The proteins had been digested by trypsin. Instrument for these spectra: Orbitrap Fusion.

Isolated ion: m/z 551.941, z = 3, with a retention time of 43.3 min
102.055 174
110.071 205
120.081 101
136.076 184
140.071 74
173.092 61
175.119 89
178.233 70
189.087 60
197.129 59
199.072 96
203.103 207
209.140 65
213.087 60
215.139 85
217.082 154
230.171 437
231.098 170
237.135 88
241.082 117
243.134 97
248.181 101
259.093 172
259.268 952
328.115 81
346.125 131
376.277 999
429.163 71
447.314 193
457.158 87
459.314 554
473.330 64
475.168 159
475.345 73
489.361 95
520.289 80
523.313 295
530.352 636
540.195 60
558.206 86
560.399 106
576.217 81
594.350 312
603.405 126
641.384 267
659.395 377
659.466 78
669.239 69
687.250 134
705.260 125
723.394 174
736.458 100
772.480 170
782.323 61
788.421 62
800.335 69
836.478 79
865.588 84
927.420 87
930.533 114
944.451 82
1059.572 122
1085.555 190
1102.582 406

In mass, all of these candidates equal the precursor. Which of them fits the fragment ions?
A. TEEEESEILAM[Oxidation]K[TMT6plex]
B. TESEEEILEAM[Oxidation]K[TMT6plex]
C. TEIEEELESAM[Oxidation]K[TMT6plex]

The answer is B.

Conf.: secure
Matched peaks:
ion	m/z
Imm-E	102.055
a2	203.103
b2-H2O	213.087
cleaved tag	230.171
b2	231.098
int. ESE-H2O	328.115
int. ESE	346.125
y1	376.277
b4-H2O	429.163
y2-CH4SO	459.314
int. ESEE	475.168
y2	523.313
y3-CH4SO	530.352
b5-H2O	558.206
b5	576.217
y3	594.350
y4-CH4SO	659.395
b6-H2O	687.250
b6	705.260
y4	723.394
y5-CH4SO	772.480
b7-H2O	800.335
y5	836.478